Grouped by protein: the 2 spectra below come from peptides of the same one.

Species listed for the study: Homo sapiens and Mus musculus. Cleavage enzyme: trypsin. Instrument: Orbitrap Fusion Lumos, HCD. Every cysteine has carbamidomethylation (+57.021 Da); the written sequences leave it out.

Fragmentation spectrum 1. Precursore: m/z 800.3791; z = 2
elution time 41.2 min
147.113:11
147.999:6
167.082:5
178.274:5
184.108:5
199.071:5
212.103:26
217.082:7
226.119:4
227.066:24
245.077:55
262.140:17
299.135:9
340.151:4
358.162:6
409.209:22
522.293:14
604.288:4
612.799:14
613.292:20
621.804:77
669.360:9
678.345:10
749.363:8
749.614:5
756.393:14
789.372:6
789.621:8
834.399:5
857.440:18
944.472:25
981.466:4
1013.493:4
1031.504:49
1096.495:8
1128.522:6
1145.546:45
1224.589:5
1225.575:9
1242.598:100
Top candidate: EDLPNSSTSFLFDK
Assignment confidence: 99%
Lower-ranked matches: -
Peak labels:
147.113:11 [y1+]
147.999:6 [unknown]
167.082:5 [unknown]
178.274:5 [unknown]
184.108:5 [PN-CO internal]
199.071:5 [unknown]
212.103:26 [PN internal]
217.082:7 [a2+]
226.119:4 [unknown]
227.066:24 [b2-H2O+]
245.077:55 [b2+]
262.140:17 [y2+]
299.135:9 [PNS internal]
340.151:4 [b3-H2O+]
358.162:6 [b3+]
409.209:22 [y3+]
522.293:14 [y4+]
604.288:4 [unknown]
612.799:14 [y11-H2O++]
613.292:20 [y11-NH3++]
621.804:77 [y11++]
669.360:9 [y5+]
678.345:10 [y12++]
749.363:8 [unknown]
749.614:5 [unknown]
756.393:14 [y6+]
789.372:6 [unknown]
789.621:8 [unknown]
834.399:5 [unknown]
857.440:18 [y7+]
944.472:25 [y8+]
981.466:4 [unknown]
1013.493:4 [y9-H2O+]
1031.504:49 [y9+]
1096.495:8 [unknown]
1128.522:6 [y10-NH3+]
1145.546:45 [y10+]
1224.589:5 [y11-H2O+]
1225.575:9 [y11-NH3+]
1242.598:100 [y11+]

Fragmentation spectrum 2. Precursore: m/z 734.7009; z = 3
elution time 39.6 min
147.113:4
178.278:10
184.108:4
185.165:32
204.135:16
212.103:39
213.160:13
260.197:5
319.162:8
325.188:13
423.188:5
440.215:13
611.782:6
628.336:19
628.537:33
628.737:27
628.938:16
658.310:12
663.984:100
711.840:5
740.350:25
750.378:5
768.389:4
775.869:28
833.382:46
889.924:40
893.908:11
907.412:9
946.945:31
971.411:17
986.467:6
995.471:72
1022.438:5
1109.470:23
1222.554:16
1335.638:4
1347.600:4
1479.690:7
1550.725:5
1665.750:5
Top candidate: IVPNIDAGSIISDTERSDDGK
Assignment confidence: 99%
Lower-ranked matches: -
Peak labels:
147.113:4 [y1+]
178.278:10 [unknown]
184.108:4 [PN-CO internal]
185.165:32 [a2+]
204.135:16 [y2+]
212.103:39 [PN internal]
213.160:13 [b2+]
260.197:5 [unknown]
319.162:8 [y3+]
325.188:13 [PNI internal]
423.188:5 [unknown]
440.215:13 [PNID internal]
611.782:6 [y11++]
628.336:19 [unknown]
628.537:33 [unknown]
628.737:27 [unknown]
628.938:16 [unknown]
658.310:12 [unknown]
663.984:100 [y19+++]
711.840:5 [y13++]
740.350:25 [y14++]
750.378:5 [unknown]
768.389:4 [unknown]
775.869:28 [y15++]
833.382:46 [y16++]
889.924:40 [y17++]
893.908:11 [unknown]
907.412:9 [y8+]
946.945:31 [y18++]
971.411:17 [unknown]
986.467:6 [y19-H2O++]
995.471:72 [y19++]
1022.438:5 [y9+]
1109.470:23 [y10+]
1222.554:16 [y11+]
1335.638:4 [y12+]
1347.600:4 [unknown]
1479.690:7 [y14+]
1550.725:5 [y15+]
1665.750:5 [y16+]

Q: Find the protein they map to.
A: Neurobeachin (NBEA, Q8NFP9, Homo sapiens).